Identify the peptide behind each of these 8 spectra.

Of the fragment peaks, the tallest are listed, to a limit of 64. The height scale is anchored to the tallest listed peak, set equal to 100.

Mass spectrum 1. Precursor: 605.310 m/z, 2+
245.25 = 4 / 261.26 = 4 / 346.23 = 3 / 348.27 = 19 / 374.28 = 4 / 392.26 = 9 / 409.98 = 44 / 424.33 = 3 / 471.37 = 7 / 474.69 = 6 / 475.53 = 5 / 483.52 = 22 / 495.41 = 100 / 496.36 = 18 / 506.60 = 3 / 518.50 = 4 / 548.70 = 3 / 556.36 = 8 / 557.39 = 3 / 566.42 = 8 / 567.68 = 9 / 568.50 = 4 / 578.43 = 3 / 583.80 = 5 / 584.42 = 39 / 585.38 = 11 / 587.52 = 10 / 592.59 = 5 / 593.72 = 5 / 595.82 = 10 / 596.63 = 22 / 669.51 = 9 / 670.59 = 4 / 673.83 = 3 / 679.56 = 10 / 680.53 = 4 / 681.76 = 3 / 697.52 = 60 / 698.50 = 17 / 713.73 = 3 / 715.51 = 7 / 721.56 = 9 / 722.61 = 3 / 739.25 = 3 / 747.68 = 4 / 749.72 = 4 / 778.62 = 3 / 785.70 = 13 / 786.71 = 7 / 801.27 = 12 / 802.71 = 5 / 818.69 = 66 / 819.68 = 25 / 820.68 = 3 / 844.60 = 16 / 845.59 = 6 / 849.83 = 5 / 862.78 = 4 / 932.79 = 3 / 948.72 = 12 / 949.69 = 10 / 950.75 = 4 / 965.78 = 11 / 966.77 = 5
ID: EDFPLIFSGGK, probability 99%
PTMs: none
Explained intensity: 72%
Peak assignments:
| m/z | ion |
|---|---|
| 245.25 | b2 |
| 261.26 | y3 |
| 348.27 | y4 |
| 374.28 | b3-H2O |
| 392.26 | b3 |
| 409.98 | y8^2 |
| 471.37 | b4-H2O |
| 483.52 | y9^2 |
| 495.41 | y5 |
| 496.36 | y5 M+1 |
| 584.42 | b5-H2O |
| 585.38 | b5-H2O M+1 |
| 596.63 | parent-H2O^2 |
| 697.52 | b6-H2O |
| 698.50 | b6-H2O M+1 |
| 715.51 | b6 |
| 721.56 | y7 |
| 722.61 | y7 M+1 |
| 818.69 | y8 |
| 819.68 | y8 M+1 |
| 844.60 | b7-H2O |
| 845.59 | b7-H2O M+1 |
| 948.72 | y9-NH3 |
| 965.78 | y9 |
| 966.77 | y9 M+1 |

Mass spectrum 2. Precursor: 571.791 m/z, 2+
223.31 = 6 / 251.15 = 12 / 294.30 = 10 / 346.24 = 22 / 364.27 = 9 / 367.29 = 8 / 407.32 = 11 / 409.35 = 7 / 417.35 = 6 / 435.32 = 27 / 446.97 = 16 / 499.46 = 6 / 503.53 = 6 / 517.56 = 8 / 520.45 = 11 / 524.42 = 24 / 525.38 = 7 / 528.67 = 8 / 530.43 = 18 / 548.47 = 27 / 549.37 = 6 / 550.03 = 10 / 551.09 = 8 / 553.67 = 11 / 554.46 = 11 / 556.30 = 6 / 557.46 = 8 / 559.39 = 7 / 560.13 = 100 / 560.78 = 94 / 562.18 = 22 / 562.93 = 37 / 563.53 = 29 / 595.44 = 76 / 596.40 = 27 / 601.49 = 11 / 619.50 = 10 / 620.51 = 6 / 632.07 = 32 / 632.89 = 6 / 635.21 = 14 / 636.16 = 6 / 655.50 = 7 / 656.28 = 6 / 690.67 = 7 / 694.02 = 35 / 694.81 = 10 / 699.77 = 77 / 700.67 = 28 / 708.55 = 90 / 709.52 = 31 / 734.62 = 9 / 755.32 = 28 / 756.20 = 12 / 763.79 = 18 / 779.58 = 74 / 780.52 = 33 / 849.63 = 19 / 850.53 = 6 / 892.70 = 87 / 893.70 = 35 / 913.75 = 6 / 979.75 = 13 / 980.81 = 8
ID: YSLALADDFK, probability 99%
PTMs: none
Explained intensity: 55%
Peak assignments:
| m/z | ion |
|---|---|
| 223.31 | a2 |
| 251.15 | b2 |
| 294.30 | y2 |
| 346.24 | b3-H2O |
| 364.27 | b3 |
| 407.32 | a4 |
| 409.35 | y3 |
| 417.35 | b4-H2O |
| 435.32 | b4 |
| 446.97 | y8^2 |
| 520.45 | a5 |
| 524.42 | y4 |
| 525.38 | y4 M+1 |
| 530.43 | b5-H2O |
| 548.47 | b5 |
| 549.37 | b5 M+1 |
| 562.93 | parent-H2O^2 |
| 595.44 | y5 |
| 596.40 | y5 M+1 |
| 601.49 | b6-H2O |
| 619.50 | b6 |
| 708.55 | y6 |
| 709.52 | y6 M+1 |
| 734.62 | b7 |
| 779.58 | y7 |
| 780.52 | y7 M+1 |
| 849.63 | b8 |
| 850.53 | b8 M+1 |
| 892.70 | y8 |
| 893.70 | y8 M+1 |
| 979.75 | y9 |
| 980.81 | y9 M+1 |

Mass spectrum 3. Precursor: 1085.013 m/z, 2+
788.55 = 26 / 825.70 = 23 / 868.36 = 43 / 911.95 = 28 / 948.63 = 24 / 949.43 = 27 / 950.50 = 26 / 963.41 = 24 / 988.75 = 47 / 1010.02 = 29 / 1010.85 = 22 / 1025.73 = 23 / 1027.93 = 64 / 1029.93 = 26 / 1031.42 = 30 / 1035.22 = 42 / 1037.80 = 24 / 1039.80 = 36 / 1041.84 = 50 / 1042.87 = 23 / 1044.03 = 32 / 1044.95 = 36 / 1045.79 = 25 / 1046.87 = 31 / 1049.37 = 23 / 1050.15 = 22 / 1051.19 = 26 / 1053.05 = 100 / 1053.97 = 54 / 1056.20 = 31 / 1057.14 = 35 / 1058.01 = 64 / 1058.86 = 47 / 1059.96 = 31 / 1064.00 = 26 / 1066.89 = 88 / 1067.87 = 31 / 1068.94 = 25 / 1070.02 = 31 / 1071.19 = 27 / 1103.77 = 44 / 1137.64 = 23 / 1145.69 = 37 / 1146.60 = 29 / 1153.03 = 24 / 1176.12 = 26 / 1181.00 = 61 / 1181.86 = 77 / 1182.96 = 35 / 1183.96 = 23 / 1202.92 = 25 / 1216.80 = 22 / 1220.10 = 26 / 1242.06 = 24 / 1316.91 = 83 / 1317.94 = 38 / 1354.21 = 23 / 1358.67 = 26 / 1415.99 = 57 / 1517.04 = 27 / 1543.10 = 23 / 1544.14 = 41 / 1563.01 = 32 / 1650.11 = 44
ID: DGFTVSFVNVDSLHDEM(+15.99)IK, probability 99%
PTMs: oxidation on M17
Explained intensity: 31%
Peak assignments:
| m/z | ion |
|---|---|
| 788.55 | y6 |
| 825.70 | a8 or y14^2 |
| 988.75 | y8 |
| 1027.93 | y18^2 |
| 1066.89 | b10 |
| 1067.87 | b10 M+1 |
| 1103.77 | y9 |
| 1181.86 | b11 |
| 1182.96 | b11 M+1 |
| 1202.92 | y10 |
| 1316.91 | y11 |
| 1317.94 | y11 M+1 |
| 1415.99 | y12 |
| 1563.01 | y13 |
| 1650.11 | y14 |

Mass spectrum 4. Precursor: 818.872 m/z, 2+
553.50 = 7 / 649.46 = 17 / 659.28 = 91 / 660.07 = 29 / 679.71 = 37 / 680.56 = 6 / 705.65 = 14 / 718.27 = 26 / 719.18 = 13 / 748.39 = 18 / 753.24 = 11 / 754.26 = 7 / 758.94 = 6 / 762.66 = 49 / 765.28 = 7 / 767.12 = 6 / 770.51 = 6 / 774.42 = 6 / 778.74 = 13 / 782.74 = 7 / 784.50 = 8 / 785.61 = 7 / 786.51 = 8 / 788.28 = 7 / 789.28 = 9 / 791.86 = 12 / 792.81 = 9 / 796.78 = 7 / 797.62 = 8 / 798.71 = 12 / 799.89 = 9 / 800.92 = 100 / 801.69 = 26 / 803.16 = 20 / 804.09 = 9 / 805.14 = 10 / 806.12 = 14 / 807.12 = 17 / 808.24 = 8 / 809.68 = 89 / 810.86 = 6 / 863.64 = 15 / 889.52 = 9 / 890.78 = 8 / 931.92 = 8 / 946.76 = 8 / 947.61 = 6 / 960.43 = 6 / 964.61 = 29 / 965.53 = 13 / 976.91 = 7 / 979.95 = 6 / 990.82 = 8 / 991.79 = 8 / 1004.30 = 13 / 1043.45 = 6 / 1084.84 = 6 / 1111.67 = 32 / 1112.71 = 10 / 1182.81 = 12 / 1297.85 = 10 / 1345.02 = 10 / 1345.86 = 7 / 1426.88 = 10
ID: LPEDAFTDVSEEER, probability 99%
PTMs: none
Explained intensity: 31%
Peak assignments:
| m/z | ion |
|---|---|
| 649.46 | y5 |
| 748.39 | y6 |
| 762.66 | y13^2 |
| 774.42 | b7 |
| 809.68 | parent-H2O^2 |
| 863.64 | y7 |
| 889.52 | b8 |
| 964.61 | y8 |
| 965.53 | y8 M+1 |
| 1111.67 | y9 |
| 1112.71 | y9 M+1 |
| 1182.81 | y10 |
| 1297.85 | y11 |
| 1426.88 | y12 |

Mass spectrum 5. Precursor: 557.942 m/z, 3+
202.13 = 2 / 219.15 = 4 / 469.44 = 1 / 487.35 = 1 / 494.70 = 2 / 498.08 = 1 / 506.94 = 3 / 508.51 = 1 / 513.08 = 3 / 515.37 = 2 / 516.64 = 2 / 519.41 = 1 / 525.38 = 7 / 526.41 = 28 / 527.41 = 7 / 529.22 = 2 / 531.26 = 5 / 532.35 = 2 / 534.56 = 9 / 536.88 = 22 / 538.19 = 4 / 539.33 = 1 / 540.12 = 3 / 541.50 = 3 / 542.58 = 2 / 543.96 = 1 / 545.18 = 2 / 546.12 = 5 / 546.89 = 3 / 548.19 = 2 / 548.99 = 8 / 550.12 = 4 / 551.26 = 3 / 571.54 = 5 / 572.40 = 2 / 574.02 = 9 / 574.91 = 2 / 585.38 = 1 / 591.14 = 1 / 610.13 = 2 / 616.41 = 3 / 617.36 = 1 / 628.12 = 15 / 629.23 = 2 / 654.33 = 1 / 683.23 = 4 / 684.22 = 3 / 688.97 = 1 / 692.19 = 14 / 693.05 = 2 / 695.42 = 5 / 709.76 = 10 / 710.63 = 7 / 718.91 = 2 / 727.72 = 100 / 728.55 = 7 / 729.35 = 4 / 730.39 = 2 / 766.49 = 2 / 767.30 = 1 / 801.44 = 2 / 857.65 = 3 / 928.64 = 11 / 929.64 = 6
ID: AM(+15.99)AQLEQSRDPPQGK, probability 98%
PTMs: oxidation on M2
Explained intensity: 53%
From protein: DUF3598 domain-containing protein (SELMODRAFT_410951, D8RHI8)
Peak assignments:
| m/z | ion |
|---|---|
| 219.15 | b2 |
| 506.94 | y9^2 |
| 526.41 | y5 |
| 527.41 | y5 M+1 |
| 531.26 | b5 |
| 532.35 | b5 M+1 |
| 534.56 | y14^3 |
| 571.54 | y10^2 |
| 574.02 | b10^2 |
| 628.12 | y11^2 |
| 692.19 | y12^2 |
| 727.72 | y13^2 |

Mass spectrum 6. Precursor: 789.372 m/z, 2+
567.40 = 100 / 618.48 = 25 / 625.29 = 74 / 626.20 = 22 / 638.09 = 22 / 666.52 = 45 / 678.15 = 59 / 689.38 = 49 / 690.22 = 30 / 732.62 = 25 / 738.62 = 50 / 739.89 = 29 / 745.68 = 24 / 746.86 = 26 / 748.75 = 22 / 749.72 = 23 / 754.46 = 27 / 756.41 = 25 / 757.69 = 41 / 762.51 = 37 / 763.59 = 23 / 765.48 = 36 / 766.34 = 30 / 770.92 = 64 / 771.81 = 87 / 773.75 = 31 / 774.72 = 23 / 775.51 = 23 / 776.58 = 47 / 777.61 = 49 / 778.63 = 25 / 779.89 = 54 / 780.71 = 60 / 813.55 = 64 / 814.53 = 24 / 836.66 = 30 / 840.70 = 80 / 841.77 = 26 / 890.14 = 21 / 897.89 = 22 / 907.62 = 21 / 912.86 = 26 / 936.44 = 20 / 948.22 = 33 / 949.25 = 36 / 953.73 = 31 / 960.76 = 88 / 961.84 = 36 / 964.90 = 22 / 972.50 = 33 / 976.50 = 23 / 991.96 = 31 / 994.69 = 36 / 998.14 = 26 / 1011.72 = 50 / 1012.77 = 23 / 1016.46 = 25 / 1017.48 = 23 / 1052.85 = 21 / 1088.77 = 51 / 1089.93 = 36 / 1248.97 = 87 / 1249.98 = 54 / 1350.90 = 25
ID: LNDFQFFVGESM(+15.99)K, probability 99%
PTMs: oxidation on M12
Explained intensity: 27%
From protein: TCTP domain-containing protein (SELMODRAFT_161252, D8SHD6)
Peak assignments:
| m/z | ion |
|---|---|
| 567.40 | y5 |
| 618.48 | b5 |
| 666.52 | y6 |
| 765.48 | b6 |
| 780.71 | parent-H2O^2 |
| 813.55 | y7 |
| 814.53 | y7 M+1 |
| 960.76 | y8 |
| 961.84 | y8 M+1 |
| 1011.72 | b8 |
| 1012.77 | b8 M+1 |
| 1088.77 | y9 |
| 1089.93 | y9 M+1 |
| 1350.90 | y11 |

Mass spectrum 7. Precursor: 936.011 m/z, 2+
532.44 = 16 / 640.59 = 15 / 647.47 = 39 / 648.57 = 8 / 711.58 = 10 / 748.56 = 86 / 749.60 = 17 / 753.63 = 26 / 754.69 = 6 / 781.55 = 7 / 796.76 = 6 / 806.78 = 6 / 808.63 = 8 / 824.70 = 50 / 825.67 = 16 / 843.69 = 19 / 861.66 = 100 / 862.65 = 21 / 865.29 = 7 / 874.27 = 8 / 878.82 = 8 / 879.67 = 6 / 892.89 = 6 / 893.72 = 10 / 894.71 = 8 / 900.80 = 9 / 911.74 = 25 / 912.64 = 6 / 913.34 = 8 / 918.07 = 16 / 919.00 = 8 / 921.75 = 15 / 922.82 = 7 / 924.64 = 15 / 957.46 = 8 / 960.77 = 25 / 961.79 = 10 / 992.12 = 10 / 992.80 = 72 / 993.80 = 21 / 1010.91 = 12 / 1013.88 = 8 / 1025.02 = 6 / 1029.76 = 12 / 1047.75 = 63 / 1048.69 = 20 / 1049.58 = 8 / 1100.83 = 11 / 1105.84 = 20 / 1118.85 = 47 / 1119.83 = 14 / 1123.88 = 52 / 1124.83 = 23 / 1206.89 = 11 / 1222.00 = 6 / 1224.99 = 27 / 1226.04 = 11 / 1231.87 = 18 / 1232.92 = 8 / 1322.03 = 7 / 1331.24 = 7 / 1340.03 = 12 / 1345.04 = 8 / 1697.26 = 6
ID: GADAVLLIASVLTDDELR, probability 99%
PTMs: none
Explained intensity: 83%
Peak assignments:
| m/z | ion |
|---|---|
| 532.44 | y4 |
| 640.59 | b7 |
| 647.47 | y5 |
| 648.57 | y5 M+1 |
| 748.56 | y6 |
| 749.60 | y6 M+1 |
| 753.63 | b8 |
| 754.69 | b8 M+1 |
| 796.76 | a9 |
| 806.78 | b9-H2O |
| 824.70 | b9 |
| 825.67 | b9 M+1 |
| 843.69 | y7-H2O |
| 861.66 | y7 |
| 862.65 | y7 M+1 |
| 893.72 | b10-H2O |
| 911.74 | b10 |
| 912.64 | b10 M+1 |
| 960.77 | y8 |
| 961.79 | y8 M+1 |
| 992.80 | b11-H2O |
| 993.80 | b11-H2O M+1 |
| 1010.91 | b11 |
| 1029.76 | y9-H2O |
| 1047.75 | y9 |
| 1048.69 | y9 M+1 |
| 1100.83 | y10-H2O |
| 1105.84 | b12-H2O |
| 1118.85 | y10 |
| 1119.83 | y10 M+1 |
| 1123.88 | b12 |
| 1124.83 | b12 M+1 |
| 1206.89 | b13-H2O |
| 1224.99 | b13 |
| 1226.04 | b13 M+1 |
| 1231.87 | y11 |
| 1232.92 | y11 M+1 |
| 1322.03 | b14-H2O |
| 1340.03 | b14 |
| 1345.04 | y12 |
| 1697.26 | b17 |

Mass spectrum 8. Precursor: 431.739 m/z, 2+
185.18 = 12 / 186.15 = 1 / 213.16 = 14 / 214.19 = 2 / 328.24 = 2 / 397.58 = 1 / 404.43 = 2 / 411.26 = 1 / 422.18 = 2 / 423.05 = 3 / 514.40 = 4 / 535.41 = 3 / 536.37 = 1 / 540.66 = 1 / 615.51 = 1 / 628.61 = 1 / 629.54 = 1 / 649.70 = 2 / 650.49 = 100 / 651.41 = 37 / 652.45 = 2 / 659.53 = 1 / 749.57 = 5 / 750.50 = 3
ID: LVDMSIGK, probability 99%
PTMs: none
Explained intensity: 89%
Peak assignments:
| m/z | ion |
|---|---|
| 185.18 | a2 |
| 213.16 | b2 |
| 328.24 | b3 |
| 423.05 | parent-H2O^2 |
| 535.41 | y5 |
| 536.37 | y5 M+1 |
| 650.49 | y6 |
| 651.41 | y6 M+1 |
| 659.53 | b6 |
| 749.57 | y7 |
| 750.50 | y7 M+1 |

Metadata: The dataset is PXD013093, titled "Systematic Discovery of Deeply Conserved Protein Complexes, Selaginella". The specimen is from Selaginella moellendorffii. Cleaved with trypsin. What were the spectra measured on? Orbitrap Fusion Lumos. The fragment scans are low resolution (about ±0.5 m/z).